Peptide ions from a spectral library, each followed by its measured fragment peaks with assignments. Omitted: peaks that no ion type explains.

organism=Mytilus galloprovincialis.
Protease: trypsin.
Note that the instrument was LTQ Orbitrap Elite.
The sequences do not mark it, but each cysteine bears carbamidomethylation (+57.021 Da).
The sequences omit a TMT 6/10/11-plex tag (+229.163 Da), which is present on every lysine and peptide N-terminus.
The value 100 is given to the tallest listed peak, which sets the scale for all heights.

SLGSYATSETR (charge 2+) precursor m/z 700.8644
(136.0759, 39) (imm(Y))
(175.1190, 82) (y1)
(230.1703, 88) (intact tag)
(259.1400, 40) (y2-17)
(276.1667, 100) (y2)
(289.2078, 27) (a1)
(317.2023, 37) (b1)
(379.1606, 16) (int GSYA)
(487.3093, 17) (b3)
(574.3362, 54) (b4)
(709.4095, 24) (a5)
(737.4034, 85) (b5)
(808.4413, 22) (b6)
(827.3865, 18) (y7)
(909.4821, 27) (b7)
(914.4216, 20) (y8)
(971.4464, 65) (y9)
(978.5012, 33) (b8-18)
(1084.5204, 45) (y10)
Certainty: 99%

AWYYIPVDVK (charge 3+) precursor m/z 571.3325
(136.0762, 15) (imm(Y))
(230.1716, 22) (intact tag)
(301.2087, 18) (b1)
(376.2778, 12) (y1)
(590.3754, 19) (y3)
(650.3511, 18) (b3)
(786.4897, 68) (y5)
(813.4192, 27) (b4)
(926.4985, 100) (b5)
Certainty: 98%

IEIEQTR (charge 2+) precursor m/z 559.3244
(102.0552, 14) (imm(E))
(158.0923, 30) (y1-17)
(175.1192, 92) (y1)
(230.1705, 100) (intact tag)
(259.1407, 19) (y2-17)
(276.1669, 10) (y2)
(315.2597, 42) (a1)
(343.2554, 24) (b1)
(404.2271, 27) (y3)
(472.2979, 74) (b2)
(585.3830, 32) (b3)
(646.3515, 14) (y5)
(686.4296, 20) (a4)
(714.4229, 84) (b4)
(775.3955, 40) (y6)
(842.4842, 40) (b5)
Certainty: 99%